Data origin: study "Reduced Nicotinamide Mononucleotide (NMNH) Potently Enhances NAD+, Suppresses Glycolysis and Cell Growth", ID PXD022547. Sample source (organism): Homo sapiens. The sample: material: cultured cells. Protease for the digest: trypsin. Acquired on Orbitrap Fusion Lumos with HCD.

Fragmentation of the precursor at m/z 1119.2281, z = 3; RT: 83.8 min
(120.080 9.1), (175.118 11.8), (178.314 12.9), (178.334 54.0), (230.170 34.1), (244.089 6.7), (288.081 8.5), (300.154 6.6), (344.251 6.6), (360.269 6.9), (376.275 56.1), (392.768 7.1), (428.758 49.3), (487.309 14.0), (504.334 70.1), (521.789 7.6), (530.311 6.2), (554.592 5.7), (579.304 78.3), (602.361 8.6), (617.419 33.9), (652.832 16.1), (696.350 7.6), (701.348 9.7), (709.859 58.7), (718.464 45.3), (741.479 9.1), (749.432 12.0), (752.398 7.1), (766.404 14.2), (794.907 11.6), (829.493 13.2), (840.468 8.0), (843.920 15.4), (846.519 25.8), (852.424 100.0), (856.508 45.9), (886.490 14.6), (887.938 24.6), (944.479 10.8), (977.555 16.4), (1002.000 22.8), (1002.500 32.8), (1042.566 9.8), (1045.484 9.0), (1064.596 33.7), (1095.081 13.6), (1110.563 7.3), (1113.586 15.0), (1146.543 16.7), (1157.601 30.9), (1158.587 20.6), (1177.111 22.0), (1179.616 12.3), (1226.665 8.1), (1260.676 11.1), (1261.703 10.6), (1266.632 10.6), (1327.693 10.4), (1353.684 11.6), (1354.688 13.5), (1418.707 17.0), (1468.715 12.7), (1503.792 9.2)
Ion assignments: 376.275 = y1, 504.334 = y2, 617.419 = y3, 718.464 = y4, 846.519 = y5, 977.555 = y6, 1064.596 = y7, 1179.616 = y8, 1266.632 = y9, 1353.684 = y10, 1468.715 = y11, 741.479 = b4, 856.508 = b5, 428.758 = b5^2, 1042.566 = b7, 521.789 = b7^2, 1157.601 = b8, 579.304 = b8^2, 652.832 = b9^2, 1418.707 = b10, 709.859 = b10^2, 766.404 = b11^2, 794.907 = b12^2, 852.424 = b13^2, 887.938 = b14^2, 944.479 = b15^2, 1002.000 = b16^2, 1146.543 = b19^2, 487.309 = y2-NH3, 829.493 = y5-NH3, 701.348 = b10-NH3^2, 843.920 = b13-NH3^2, 300.154 = int(DAL), 120.080 = F immonium, 230.170 = intact tag, 1002.500 = b16^2 isotope, 1354.688 = y10 isotope
Sequence: (+229.16)-RLLEDGEDFNLGDALDSSN(+0.98)SMQTIQK(+229.16) [99%]
Molecular formula: C136[13C]8H233N35[15N]2O52S | Monoisotopic mass: 3354.6655 Da | Cleavages seen: 21 of 25 | Source protein: Keratin, type I cytoskeletal 18 (KRT18, P05783) | Location: 382-407 | Protein's organism: Homo sapiens | Observed mass: 3354.662 Da